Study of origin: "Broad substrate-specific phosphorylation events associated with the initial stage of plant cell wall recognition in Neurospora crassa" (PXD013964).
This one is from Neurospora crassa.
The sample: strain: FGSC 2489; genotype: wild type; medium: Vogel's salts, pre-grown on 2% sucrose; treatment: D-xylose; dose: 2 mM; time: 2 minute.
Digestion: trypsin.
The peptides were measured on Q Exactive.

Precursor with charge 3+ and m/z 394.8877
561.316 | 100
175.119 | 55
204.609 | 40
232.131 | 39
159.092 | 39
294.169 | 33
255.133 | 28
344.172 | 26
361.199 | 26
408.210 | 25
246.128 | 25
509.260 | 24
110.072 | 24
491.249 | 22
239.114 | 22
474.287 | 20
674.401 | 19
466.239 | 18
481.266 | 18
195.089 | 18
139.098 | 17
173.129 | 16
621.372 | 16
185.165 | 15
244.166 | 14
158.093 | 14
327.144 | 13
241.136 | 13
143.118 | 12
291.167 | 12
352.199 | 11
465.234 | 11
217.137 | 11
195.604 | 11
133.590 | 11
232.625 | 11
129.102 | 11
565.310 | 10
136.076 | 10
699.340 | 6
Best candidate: RHNTLSLWR
Assignment confidence: 99%
Theoretical neutral mass: 1181.6418 Da; Precursor mass error: -0.4 ppm; Cleavages seen: 7 of 8; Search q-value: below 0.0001; Residues whose order the peaks leave open: R1-H2
Annotation: 110.072 -> imm. H; 158.093 -> y1-NH3+; 159.092 -> imm. W; 175.119 -> y1+; 195.604 -> b3-H2O++; 204.609 -> b3++; 246.128 -> b4-H2O++; 255.133 -> b4++; 294.169 -> b2+; 344.172 -> y2-NH3+; 361.199 -> y2+; 408.210 -> b3+; 466.239 -> HNTL internal; 474.287 -> y3+; 481.266 -> a4+; 491.249 -> b4-H2O+; 509.260 -> b4+; 561.316 -> y4+; 674.401 -> y5+